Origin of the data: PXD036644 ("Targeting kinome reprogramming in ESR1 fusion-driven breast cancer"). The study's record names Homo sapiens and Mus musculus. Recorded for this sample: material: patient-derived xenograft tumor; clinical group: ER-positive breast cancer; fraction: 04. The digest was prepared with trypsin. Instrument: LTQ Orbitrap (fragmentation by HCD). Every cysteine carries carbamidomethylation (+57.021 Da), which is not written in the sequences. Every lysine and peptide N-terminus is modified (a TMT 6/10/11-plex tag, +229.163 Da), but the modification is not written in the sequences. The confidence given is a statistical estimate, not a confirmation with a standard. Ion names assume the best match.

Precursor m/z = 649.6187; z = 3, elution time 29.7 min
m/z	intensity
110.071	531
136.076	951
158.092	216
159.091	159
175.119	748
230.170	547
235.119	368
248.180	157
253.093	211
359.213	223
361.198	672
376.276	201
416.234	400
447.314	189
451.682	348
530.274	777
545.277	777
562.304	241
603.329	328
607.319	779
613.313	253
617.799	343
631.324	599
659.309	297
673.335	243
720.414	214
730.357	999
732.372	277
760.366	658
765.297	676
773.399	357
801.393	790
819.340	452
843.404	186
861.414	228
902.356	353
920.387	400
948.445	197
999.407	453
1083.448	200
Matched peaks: 110.071 [imm H] | 158.092 [y1-NH3] | 159.091 [imm W] | 175.119 [y1] | 230.170 [tag ion] | 235.119 [internal PH] | 253.093 [internal HD] | 361.198 [y2] | 416.234 [b2] | 451.682 [y6(2+)] | 530.274 [b3] | 603.329 [a4] | 613.313 [b4-H2O] | 631.324 [b4] | 732.372 [a5] | 760.366 [b5] | 765.297 [y5] | 843.404 [b6-H2O] | 861.414 [b6] | 902.356 [y6] | 948.445 [b7] | 999.407 [y7]
Suggested sequence: GENTETSPHDCEWR 99%
PTMs: only the fixed ones
Elemental formula: C77[13C]4H120N23[15N]O30S
Theoretical neutral mass: 1945.8427 Da
Explained intensity: 54%
Cleavages seen: 10 of 13
Organism: Homo sapiens
Residues the ladder does not order: G1-E2, D10-E12